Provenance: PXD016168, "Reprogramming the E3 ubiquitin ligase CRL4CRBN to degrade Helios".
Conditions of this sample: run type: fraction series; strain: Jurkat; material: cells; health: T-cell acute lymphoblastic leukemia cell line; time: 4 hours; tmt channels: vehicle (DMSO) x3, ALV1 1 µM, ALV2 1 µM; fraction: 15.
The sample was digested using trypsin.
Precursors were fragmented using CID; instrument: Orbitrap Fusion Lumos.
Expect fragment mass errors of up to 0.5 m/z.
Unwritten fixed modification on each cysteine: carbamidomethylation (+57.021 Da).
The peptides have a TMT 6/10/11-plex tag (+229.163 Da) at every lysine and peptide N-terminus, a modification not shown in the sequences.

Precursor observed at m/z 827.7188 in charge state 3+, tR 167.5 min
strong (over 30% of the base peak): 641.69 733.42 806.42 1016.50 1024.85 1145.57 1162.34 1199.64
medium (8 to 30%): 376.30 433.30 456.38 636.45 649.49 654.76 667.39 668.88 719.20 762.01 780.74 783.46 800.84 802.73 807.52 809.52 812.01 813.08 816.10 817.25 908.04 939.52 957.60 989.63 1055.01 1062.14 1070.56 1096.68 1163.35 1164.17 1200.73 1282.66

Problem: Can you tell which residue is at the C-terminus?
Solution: Arginine, i.e. R.

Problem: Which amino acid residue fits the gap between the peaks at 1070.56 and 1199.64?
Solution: The spacing of 129.08 matches glutamate (E), whose residue mass is 129.04.

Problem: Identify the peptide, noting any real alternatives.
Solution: FMQFSSLEHEGEYYMTPR
Reliability: 99%
Competing matches: none found

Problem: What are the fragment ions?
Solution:
b3	636.45
y10(2+)	641.69
y5	667.39
b9(2+)	668.88
b10(2+)	733.42
b11(2+)	762.01
b4	783.46
y13(2+)	806.42
b13(2+)	908.04
b6-H2O	939.52
b6	957.60
b14(2+)	989.63
y8	1016.50
b15(2+)	1055.01
b7	1070.56
b16-H2O(2+)	1096.68
y9	1145.57
b8	1199.64
b8 13C	1200.73
y10	1282.66

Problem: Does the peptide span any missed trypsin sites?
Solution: None present.

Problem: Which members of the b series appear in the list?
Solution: b3, b4, b6, b7, b8, b9, b10, b11, b13, b14 and b15.

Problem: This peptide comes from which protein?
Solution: Calcium uptake protein 2, mitochondrial (MICU2, Q8IYU8), residues 90 to 107.

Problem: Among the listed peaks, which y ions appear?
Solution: y5, y8, y9, y10 and y13.